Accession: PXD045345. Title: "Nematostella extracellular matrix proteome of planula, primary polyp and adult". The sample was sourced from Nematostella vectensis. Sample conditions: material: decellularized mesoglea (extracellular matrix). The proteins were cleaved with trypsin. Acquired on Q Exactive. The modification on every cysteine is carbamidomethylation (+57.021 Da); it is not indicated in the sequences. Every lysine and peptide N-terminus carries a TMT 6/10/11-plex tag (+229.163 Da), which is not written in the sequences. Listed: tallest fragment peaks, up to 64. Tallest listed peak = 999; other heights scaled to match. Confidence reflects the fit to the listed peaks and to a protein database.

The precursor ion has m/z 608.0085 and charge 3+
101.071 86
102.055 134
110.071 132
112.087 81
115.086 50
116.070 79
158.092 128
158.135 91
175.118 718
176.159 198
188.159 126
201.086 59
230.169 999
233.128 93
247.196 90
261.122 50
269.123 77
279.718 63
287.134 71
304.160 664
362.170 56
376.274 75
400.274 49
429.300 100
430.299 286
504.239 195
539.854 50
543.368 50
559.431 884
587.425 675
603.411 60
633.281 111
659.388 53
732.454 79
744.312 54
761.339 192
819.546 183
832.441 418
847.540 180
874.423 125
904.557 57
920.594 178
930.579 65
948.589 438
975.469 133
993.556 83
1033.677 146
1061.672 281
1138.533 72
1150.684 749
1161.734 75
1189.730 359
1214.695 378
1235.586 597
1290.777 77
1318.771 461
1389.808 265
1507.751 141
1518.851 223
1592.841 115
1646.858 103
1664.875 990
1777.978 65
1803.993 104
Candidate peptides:
1) KPYTIQEAEER, 99%
Modifications: only the fixed ones | Share of listed intensity explained: 65% | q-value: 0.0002 | From protein: HMG box domain-containing protein (NEMVEDRAFT_v1g185184, A7S3C7) | Residues: 191-201 | Taxon: Nematostella vectensis | Neutral mass: 1821.004 Da | Order not fixed by the main ion series: none
Identified fragments:
101.071 86 imm Q
102.055 134 imm E
110.071 132 none
112.087 81 imm R-NH3
115.086 50 none
116.070 79 none
158.092 128 y1-NH3
158.135 91 none
175.118 718 y1
176.159 198 none
188.159 126 none
201.086 59 int EA
230.169 999 tag ion
233.128 93 int PY-CO
247.196 90 none
261.122 50 int PY
269.123 77 none
279.718 63 none
287.134 71 y2-NH3
304.160 664 y2
362.170 56 int PYT
376.274 75 none
400.274 49 none
429.300 100 none
430.299 286 none
504.239 195 y4
539.854 50 none
543.368 50 none
559.431 884 a1
587.425 675 b1
603.411 60 none
633.281 111 y5
659.388 53 none
732.454 79 none
744.312 54 y6-NH3
761.339 192 y6
819.546 183 a3
832.441 418 none
847.540 180 b3
874.423 125 y7
904.557 57 none
920.594 178 a4
930.579 65 b4-H2O
948.589 438 b4
975.469 133 y8
993.556 83 none
1033.677 146 a5
1061.672 281 b5
1138.533 72 y9
1150.684 749 none
1161.734 75 a6
1189.730 359 b6
1214.695 378 none
1235.586 597 y10
1290.777 77 a7
1318.771 461 b7
1389.808 265 b8
1507.751 141 none
1518.851 223 b9
1592.841 115 none
1646.858 103 none
1664.875 990 none
1777.978 65 none
1803.993 104 none